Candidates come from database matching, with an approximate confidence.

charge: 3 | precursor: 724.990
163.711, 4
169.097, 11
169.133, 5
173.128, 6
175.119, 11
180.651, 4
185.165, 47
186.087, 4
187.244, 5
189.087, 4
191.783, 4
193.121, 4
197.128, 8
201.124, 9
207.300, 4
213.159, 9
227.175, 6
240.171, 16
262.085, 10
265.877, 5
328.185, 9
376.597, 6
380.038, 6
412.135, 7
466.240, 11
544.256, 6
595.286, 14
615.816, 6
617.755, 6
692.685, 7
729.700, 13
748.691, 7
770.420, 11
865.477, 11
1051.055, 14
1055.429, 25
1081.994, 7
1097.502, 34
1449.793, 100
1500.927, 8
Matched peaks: [(175.12, "y1+ +R"), (466.24, "y4+ +GSF"), (595.29, "y5+ +E"), (1055.43, "y9+"), (213.16, "b2+ +VI"), (328.19, "b3+ +D"), (185.17, "a2+")]
Peptide: VIDFDENTALDDTEEGSFR 90%
PTMs: none; Matched intensity: 26%; Bonds covered: 6 of 18; Neutral mass: 2171.948 Da; Residues the ladder does not order: V1-I2, F4-L10, D11-E14, G16-F18

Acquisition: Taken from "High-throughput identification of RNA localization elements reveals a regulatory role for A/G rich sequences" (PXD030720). This one is from Mus musculus. Conditions of this sample: material: RNA pull-down eluate from differentiated neuronal cell lysate; extract: desthiobiotinylated RNA affinity purification. Digestion protease: trypsin. Measured on Q Exactive HF. Fragments with a clear isotope pattern were recalculated as singly charged ions.